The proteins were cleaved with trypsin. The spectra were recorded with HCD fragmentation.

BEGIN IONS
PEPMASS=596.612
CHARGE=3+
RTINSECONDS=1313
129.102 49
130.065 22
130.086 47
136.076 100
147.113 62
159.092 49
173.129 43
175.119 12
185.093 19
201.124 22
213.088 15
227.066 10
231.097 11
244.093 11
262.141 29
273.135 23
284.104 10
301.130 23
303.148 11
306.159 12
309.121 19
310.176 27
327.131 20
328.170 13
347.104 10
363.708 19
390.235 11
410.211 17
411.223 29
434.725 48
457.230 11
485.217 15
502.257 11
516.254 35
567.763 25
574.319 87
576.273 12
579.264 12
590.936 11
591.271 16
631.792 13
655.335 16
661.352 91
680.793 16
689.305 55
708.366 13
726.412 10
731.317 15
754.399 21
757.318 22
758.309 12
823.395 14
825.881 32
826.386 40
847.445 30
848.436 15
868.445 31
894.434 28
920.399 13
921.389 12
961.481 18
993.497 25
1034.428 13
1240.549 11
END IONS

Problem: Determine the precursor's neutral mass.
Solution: Using (m/z − 1.00728) × 3, the mass is 1786.814 Da.

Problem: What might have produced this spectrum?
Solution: HYRPTVNYCQDTYK
Confidence in the match: 99%
Could also be: none

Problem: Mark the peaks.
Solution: 129.10 -> y1-H2O+, 130.09 -> y1-NH3+, 136.08 -> imm. Y, 147.11 -> y1+, 173.13 -> internal TV-CO, 201.12 -> internal TV, 244.09 -> internal QD, 273.14 -> a2+, 301.13 -> b2+, 310.18 -> y2+, 328.17 -> b5++, 347.10 -> internal CQD, 411.22 -> y3+, 434.73 -> b7++, 457.23 -> b3+, 516.25 -> b8++, 567.76 -> b9++, 590.94 -> precursor-NH3+++, 591.27 -> precursor-NH3+++ isotope, 631.79 -> b10++, 655.34 -> b5+, 680.79 -> b11-NH3++, 689.31 -> b11++, 731.32 -> b12-NH3++, 754.40 -> b6+, 757.32 -> y6+, 825.88 -> y13++, 826.39 -> y13++ isotope, 868.45 -> b7+, 1034.43 -> y8+